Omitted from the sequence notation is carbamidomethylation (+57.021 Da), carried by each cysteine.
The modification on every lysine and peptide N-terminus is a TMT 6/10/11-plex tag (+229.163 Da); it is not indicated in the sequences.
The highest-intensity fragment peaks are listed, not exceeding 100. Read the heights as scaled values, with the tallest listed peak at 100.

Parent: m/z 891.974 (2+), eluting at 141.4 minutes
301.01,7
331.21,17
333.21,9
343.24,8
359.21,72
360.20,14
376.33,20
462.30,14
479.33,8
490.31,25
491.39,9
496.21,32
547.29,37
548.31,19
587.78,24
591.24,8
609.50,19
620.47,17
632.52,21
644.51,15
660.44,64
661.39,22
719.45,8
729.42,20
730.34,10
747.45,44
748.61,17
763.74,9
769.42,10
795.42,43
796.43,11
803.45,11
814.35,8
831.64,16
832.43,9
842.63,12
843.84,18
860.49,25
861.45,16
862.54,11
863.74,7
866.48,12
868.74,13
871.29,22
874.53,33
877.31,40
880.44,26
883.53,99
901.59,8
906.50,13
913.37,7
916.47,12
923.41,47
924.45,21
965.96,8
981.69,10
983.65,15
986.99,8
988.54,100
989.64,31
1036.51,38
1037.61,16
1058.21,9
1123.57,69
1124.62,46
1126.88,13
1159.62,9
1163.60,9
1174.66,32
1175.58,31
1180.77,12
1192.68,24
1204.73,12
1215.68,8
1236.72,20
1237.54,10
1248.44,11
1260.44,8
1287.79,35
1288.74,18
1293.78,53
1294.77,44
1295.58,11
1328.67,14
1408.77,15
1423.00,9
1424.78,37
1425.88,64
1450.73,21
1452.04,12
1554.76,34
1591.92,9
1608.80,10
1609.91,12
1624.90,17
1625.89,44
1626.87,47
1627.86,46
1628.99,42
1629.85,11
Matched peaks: 333.21 -> y3 +SAR; 496.21 -> y4 +Y; 795.42 -> y6 +WL; 923.41 -> y7 +Q; 1036.51 -> y8 +L; 1123.57 -> y9 +S; 1236.72 -> y10 +L; 1293.78 -> y11 +G; 1424.78 -> y12 +M; 359.21 -> b1 +E; 490.31 -> b2 +M; 547.29 -> b3 +G; 660.44 -> b4 +L; 747.45 -> b5 +S; 860.49 -> b6 +L; 988.54 -> b7 +Q; 1174.66 -> b8 +W; 1287.79 -> b9 +L; 1450.73 -> b10 +Y; 1608.80 -> b12 +SA; 591.24 -> y5-H2O; 906.50 -> y7-NH3; 729.42 -> b5-H2O; 331.21 -> a1; 462.30 -> a2; 719.45 -> a5; 360.20 -> b1 13C; 491.39 -> b2 13C; 661.39 -> b4 13C; 730.34 -> b5-H2O 13C; 748.61 -> b5 13C; 796.43 -> y6 13C; 861.45 -> b6 13C; 924.45 -> y7 13C; 989.64 -> b7 13C; 1037.61 -> y8 13C; 1124.62 -> y9 13C; 1237.54 -> y10 13C; 1288.74 -> b9 13C; 1294.77 -> y11 13C; 1609.91 -> b12 13C
Putative IDs: {"EMGLSLQWLYSAR": "very high"}
Formula: C78[13C]4H128N19[15N]O22S
Species: Homo sapiens
Order not fixed by the main ion series: S11-A12

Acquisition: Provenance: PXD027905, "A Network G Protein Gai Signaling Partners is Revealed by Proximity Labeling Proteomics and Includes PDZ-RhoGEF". Sample from Homo sapiens. The enzyme used for digestion was trypsin. Fragmentation: CID; instrument: Orbitrap Fusion. Fragment tolerance: 0.5 m/z.